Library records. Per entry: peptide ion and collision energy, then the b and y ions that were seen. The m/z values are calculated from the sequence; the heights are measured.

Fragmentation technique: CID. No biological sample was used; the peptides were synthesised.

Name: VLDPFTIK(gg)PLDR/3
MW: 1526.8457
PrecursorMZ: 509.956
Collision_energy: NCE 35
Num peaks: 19
175.119 1 y1
213.160 10 b2
250.645 4 y4^2
328.187 8 b3
371.714 12 y5^2
403.230 2 y3
428.256 5 y6^2
478.780 3 y7^2
500.283 34 y4
552.314 2 y8^2
563.319 1 b9^2
572.308 1 b5
600.840 30 y9^2
658.354 100 y10^2
673.356 5 b6
677.374 1 b11^2
714.896 10 y11^2
742.421 5 y5
786.440 4 b7

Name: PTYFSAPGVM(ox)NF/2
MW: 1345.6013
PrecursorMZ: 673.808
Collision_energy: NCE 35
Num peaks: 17
280.129 5 y2
362.171 2 b3
427.165 11 y3
509.239 100 b4
526.233 3 y4
583.254 7 y5
596.271 10 b5
667.309 3 b6
680.307 40 y6
751.344 14 y7
764.361 2 b7
821.383 2 b8
838.376 9 y8
920.451 13 b9
985.445 3 y9
1067.487 7 b10
1181.530 2 b11

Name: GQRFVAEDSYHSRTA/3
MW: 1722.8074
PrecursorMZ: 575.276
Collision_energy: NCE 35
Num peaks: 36
191.103 2 y2
245.132 3 b4^2
286.151 53 y5^2
330.185 2 b6^2
342.188 4 b3
347.204 7 y3
367.683 11 y6^2
394.706 3 b7^2
411.199 100 y7^2
434.236 64 y4
452.220 5 b8^2
468.712 32 y8^2
489.257 3 b4
495.736 9 b9^2
533.233 5 y9^2
568.752 2 y10^2
571.295 8 y5
588.325 10 b5
618.286 3 y11^2
645.797 11 b11^2
659.362 14 b6
689.313 6 b12^2
691.820 4 y12^2
734.358 18 y6
767.363 4 b13^2
769.871 3 y13^2
788.405 40 b7
817.887 17 b14^2
821.390 8 y7
833.900 2 y14^2
903.432 83 b8
936.417 6 y8
990.464 16 b9
1065.460 2 y9
1136.497 3 y10
1153.527 16 b10

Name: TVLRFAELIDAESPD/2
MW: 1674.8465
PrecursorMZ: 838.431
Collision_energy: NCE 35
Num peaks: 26
318.130 21 y3
447.172 3 y4
470.309 2 b4
518.209 4 y5
579.830 1 b10^2
615.348 9 b11^2
617.377 1 b5
633.236 36 y6
679.869 5 b12^2
688.414 8 b6
723.385 14 b13^2
738.372 5 y13^2
746.320 11 y7
771.912 12 b14^2
787.907 2 y14^2
817.457 11 b7
859.404 5 y8
930.541 15 b8
988.447 5 y9
1043.625 100 b9
1059.484 1 y10
1158.652 9 b10
1206.552 2 y11
1229.689 11 b11
1358.731 48 b12
1445.763 44 b13

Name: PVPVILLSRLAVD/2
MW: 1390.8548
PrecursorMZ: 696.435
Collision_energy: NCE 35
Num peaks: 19
197.128 2 b2
393.250 4 b4
488.321 1 b9^2
500.314 2 y9^2
506.334 8 b5
544.863 1 b10^2
573.336 17 y5
598.374 89 y11^2
619.418 14 b6
629.916 1 b12^2
647.908 3 y12^2
660.367 41 y6
732.502 22 b7
773.452 24 y7
819.534 13 b8
886.536 23 y8
999.620 17 y9
1098.688 2 y10
1195.741 100 y11

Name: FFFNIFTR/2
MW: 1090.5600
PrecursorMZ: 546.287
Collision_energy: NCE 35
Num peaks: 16
175.119 4 y1
268.663 5 y4^2
276.167 8 y2
295.144 28 b2
399.219 4 y6^2
423.235 37 y3
442.213 8 b3
472.753 3 y7^2
536.319 20 y4
556.255 2 b4
650.362 20 y5
669.340 15 b5
797.430 100 y6
816.408 5 b6
917.456 2 b7
944.499 4 y7

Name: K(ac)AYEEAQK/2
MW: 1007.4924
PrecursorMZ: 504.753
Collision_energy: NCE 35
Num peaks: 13
147.113 2 y1
242.150 27 b2
275.171 3 y2
346.208 9 y3
405.213 20 b3
475.251 14 y4
534.256 5 b4
604.294 24 y5
663.298 5 b5
734.336 4 b6
767.357 100 y6
838.394 14 y7
862.394 8 b7

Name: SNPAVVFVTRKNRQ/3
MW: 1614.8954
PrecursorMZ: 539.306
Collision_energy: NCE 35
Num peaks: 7
202.082 11 b2
524.804 9 y8^2
574.338 16 y9^2
623.873 11 y10^2
659.391 14 y11^2
707.917 100 y12^2
735.420 5 b13^2

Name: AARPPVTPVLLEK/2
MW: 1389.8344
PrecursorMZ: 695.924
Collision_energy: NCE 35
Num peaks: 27
276.155 18 y2
299.183 42 b3
347.206 1 b7^2
389.239 27 y3
395.732 16 b8^2
396.235 7 b4
445.266 23 b9^2
493.288 5 b5
498.310 4 y9^2
502.324 96 y4
546.837 31 y10^2
558.350 44 b11^2
592.357 21 b6
601.392 6 y5
622.872 19 b12^2
624.887 7 y11^2
660.406 6 y12^2
698.445 1 y6
790.457 2 b8
799.492 10 y7
889.525 79 b9
898.561 3 y8
995.614 4 y9
1002.609 98 b10
1092.666 100 y10
1115.693 91 b11
1244.736 73 b12

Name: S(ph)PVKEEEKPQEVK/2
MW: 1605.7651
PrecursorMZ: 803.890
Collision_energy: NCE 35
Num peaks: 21
246.181 3 y2
364.127 5 b3
492.222 2 b4
503.282 1 y4
558.283 2 y9^2
600.335 32 y5
621.264 2 b5
622.330 39 y10^2
671.864 54 y11^2
681.303 2 b11^2
720.391 100 y12^2
728.430 19 y6
730.837 19 b12^2
750.307 3 b6
857.473 8 y7
879.350 6 b7
986.515 8 y8
1007.445 6 b8
1115.558 16 y9
1243.653 13 y10
1361.599 2 b11

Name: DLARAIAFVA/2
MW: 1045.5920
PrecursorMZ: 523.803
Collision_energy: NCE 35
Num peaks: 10
189.123 5 y2
336.192 4 y3
407.229 5 y4
429.745 9 b8^2
456.257 1 b4
466.290 11 y9^2
479.279 100 b9^2
640.378 9 b6
711.415 9 b7
858.483 22 b8

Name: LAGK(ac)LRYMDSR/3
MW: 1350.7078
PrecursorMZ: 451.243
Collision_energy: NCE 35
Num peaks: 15
185.128 9 b2
262.151 15 y2
263.173 2 b5^2
341.224 2 b6^2
377.178 2 y3
412.255 2 b4
414.195 4 y6^2
422.756 1 b7^2
470.737 7 y7^2
508.218 3 y4
545.789 18 b9^2
555.790 3 y8^2
584.301 100 y9^2
619.819 41 y10^2
671.282 1 y5